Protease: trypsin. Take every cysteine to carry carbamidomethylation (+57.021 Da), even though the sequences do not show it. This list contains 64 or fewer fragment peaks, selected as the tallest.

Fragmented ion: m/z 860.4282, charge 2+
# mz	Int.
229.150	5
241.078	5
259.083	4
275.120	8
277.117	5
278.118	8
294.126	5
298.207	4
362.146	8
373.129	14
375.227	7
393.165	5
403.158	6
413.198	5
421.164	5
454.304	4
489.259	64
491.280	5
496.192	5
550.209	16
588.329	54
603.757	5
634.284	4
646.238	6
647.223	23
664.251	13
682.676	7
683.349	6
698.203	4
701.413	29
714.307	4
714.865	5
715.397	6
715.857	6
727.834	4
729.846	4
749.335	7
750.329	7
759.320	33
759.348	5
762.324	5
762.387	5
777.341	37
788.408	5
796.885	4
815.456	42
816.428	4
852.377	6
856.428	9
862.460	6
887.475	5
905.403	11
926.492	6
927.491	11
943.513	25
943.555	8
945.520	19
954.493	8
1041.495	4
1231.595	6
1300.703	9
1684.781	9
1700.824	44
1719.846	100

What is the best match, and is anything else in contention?
GSFEENIQNLVNEVK
Match confidence: very strong, 99%

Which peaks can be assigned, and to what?
229.150 (y2-NH3) | 277.117 (FE internal) | 375.227 (y3) | 403.158 (b4-H2O) | 421.164 (b4) | 489.259 (y4) | 550.209 (b5) | 588.329 (y5) | 646.238 (b6-H2O) | 647.223 (b6-NH3) | 664.251 (b6) | 701.413 (y6) | 714.865 (y12(2+)) | 759.320 (b7-H2O) | 777.341 (b7) | 788.408 (y13(2+)) | 815.456 (y7) | 905.403 (b8) | 926.492 (y8-NH3) | 943.513 (y8) | 1231.595 (b11) | 1719.846 (p)

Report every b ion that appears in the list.
b4, b5, b6, b7, b8 and b11.